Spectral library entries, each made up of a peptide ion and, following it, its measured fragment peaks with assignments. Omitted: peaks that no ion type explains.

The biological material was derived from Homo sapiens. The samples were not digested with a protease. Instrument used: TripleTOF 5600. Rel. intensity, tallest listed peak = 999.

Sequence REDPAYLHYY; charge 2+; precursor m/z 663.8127
86.10 60 <imm L/I>
110.07 541 <imm H>
136.08 157 <imm Y>
286.15 51 <b2>
301.13 120 <HY internal>
345.14 132 <y2>
384.15 111 <b3-NH3>
401.18 723 <b3>
482.20 142 <y3>
569.27 232 <b5>
704.34 201 <a6>
732.33 519 <b6>
817.42 527 <a7>
845.42 999 <b7>
926.45 95 <y7>
954.48 115 <a8>
982.47 883 <b8>
1117.54 131 <a9>
1145.54 287 <b9>
Assignment confidence: 0.99

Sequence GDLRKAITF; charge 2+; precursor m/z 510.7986
86.10 43 <imm L/I>
120.08 40 <imm F>
166.09 86 <y1>
173.06 11 <b2>
267.14 110 <y2>
398.29 30 <LRK internal>
442.24 12 <b4>
570.33 26 <b5>
623.37 35 <b6-H2O>
641.37 82 <b6>
726.47 75 <a7>
754.45 102 <b7>
827.52 136 <a8>
830.53 28 <y7-H2O>
837.50 54 <b8-H2O>
848.53 210 <y7>
855.51 27 <b8>
1020.58 999 <precursor>
Assignment confidence: 0.99

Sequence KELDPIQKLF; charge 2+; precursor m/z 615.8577
240.13 343 <b2-H2O>
258.14 49 <b2>
353.22 85 <b3-H2O>
407.26 78 <y3>
469.23 50 <b4-NH3>
486.25 368 <b4>
580.38 74 <PIQKL internal>
696.39 120 <b6>
745.45 199 <y6>
824.45 132 <b7>
952.55 71 <b8>
1037.64 133 <a9>
1047.63 196 <b9-H2O>
1065.63 218 <b9>
1230.70 999 <precursor>
Assignment confidence: 0.99

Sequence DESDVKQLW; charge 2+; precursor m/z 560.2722
86.10 176 <imm L/I>
159.09 338 <imm W>
205.10 999 <y1>
217.09 877 <a2>
245.07 754 <b2>
314.10 149 <b3-H2O>
318.18 115 <y2>
356.23 120 <VKQ internal>
370.24 203 <KQL internal>
429.12 125 <b4-H2O>
447.14 166 <b4>
574.34 297 <y4>
673.41 147 <y5>
788.42 171 <y6>
802.36 502 <b7>
875.46 201 <y7>
915.44 168 <b8>
Assignment confidence: 0.99

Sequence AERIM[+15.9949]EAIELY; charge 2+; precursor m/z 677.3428
136.08 323 <imm Y>
182.08 363 <y1>
295.16 274 <y2>
357.19 140 <b3>
617.31 132 <b5>
728.34 105 <b6-H2O>
746.35 320 <b6>
817.40 502 <b7>
930.46 642 <b8>
1031.52 160 <a9>
1059.51 999 <b9>
1172.61 132 <b10>
Assignment confidence: 0.99